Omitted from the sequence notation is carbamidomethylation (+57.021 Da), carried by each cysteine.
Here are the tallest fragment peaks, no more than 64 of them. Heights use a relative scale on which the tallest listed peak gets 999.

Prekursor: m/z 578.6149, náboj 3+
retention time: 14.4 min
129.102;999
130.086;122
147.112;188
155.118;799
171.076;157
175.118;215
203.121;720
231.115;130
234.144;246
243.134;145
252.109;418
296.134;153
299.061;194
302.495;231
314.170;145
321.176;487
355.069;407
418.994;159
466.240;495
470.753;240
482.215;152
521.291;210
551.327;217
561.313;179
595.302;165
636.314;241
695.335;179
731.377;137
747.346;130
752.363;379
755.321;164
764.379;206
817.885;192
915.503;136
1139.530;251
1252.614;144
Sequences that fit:
1) VMNHICSKQDSISSK (confidence 0.99)
Modified residues: only the fixed ones | Error: -0.4 ppm | Explained intensity: 57% | Backbone bonds with an ion: 11 of 14 | Source protein: Afamin (AFM, P43652) | Taxon: Homo sapiens | Neutral mass: 1732.823 Da | Order not shown by the fragments: C6-K8, S11-I12
Identified fragments:
- 129.102: y1-H2O
- 203.121: a2
- 321.176: y3
- 252.109: internal NH
- 752.363: y13++
- 1139.530: y10
- 234.144: y2
- 636.314: y6
- 521.291: y5
- 764.379: y7
- 817.885: y14++
- 147.112: y1
- 695.335: y12++
- 595.302: b5
- 482.215: b4
- 1252.614: y11
- 747.346: y7-NH3
- 231.115: b2
- 130.086: y1-NH3

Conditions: Organism: Homo sapiens. Conditions of this sample: material: depleted plasma; time: baseline; treatment: none (pre-treatment); clinical group: axial spondyloarthritis, responder. Digestion of the proteins employed trypsin. Mass spectrometer: Q Exactive HF.